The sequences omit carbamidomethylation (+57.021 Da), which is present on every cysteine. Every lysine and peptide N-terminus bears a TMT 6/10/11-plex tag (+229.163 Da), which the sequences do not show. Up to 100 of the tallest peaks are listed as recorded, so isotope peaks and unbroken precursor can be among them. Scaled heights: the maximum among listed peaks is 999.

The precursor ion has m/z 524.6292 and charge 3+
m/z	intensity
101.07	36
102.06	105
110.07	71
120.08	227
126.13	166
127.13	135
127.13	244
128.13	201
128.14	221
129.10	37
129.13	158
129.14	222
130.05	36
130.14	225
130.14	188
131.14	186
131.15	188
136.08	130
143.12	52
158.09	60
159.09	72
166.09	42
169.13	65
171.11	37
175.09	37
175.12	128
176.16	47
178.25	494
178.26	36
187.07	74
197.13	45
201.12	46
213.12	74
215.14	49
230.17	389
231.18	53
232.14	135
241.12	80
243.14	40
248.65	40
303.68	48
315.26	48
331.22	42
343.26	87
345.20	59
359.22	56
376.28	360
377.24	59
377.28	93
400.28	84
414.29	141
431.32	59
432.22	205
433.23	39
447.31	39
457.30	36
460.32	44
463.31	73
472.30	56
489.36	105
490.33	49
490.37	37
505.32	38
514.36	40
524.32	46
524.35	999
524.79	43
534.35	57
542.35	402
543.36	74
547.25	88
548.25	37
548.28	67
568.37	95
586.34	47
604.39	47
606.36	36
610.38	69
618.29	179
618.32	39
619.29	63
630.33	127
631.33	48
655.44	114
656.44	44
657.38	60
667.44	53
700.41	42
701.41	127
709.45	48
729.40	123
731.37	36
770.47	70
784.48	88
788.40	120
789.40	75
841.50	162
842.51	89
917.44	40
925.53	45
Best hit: LAQLEGLADAEGR
Reliability: very strong, 99%
PTMs: only the fixed ones | Chemical formula: C64[13C]4H115N18[15N]O23 | Monoisotopic mass: 1570.8518 Da | From protein: ABC3 transporter permease protein domain-containing protein (Dhaf_4677, B8FXS3) | Residues: 74-86 | Neutral mass: 1570.866 Da | Residues whose order the peaks leave open: A10-E11
Interpreted peaks: 101.07 [imm(Q)] | 102.06 [imm(E)] | 126.13 [reporter] | 127.13 [reporter] | 127.13 [reporter] | 128.13 [reporter] | 128.14 [reporter] | 129.13 [reporter] | 129.14 [reporter] | 130.14 [reporter] | 130.14 [reporter] | 131.14 [reporter] | 131.15 [reporter] | 158.09 [y1-NH3] | 175.12 [y1] | 230.17 [whole tag] | 231.18 [whole tag+i] | 232.14 [y2] | 315.26 [a1] | 343.26 [b1] | 414.29 [b2] | 432.22 [y4] | 433.23 [y4+i] | 514.36 [a3] | 542.35 [b3] | 543.36 [b3+i] | 547.25 [y5] | 548.25 [y5+i] | 618.29 [y6] | 619.29 [y6+i] | 655.44 [b4] | 656.44 [b4+i] | 731.37 [y7] | 784.48 [b5] | 788.40 [y8] | 789.40 [y8+i] | 841.50 [b6] | 842.51 [b6+i] | 917.44 [y9]

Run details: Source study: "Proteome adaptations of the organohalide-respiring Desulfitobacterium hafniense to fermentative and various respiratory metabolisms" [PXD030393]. Organism: Desulfitobacterium hafniense DCB-2. Protease: trypsin. Spectra were recorded on Orbitrap Fusion Lumos using HCD fragmentation.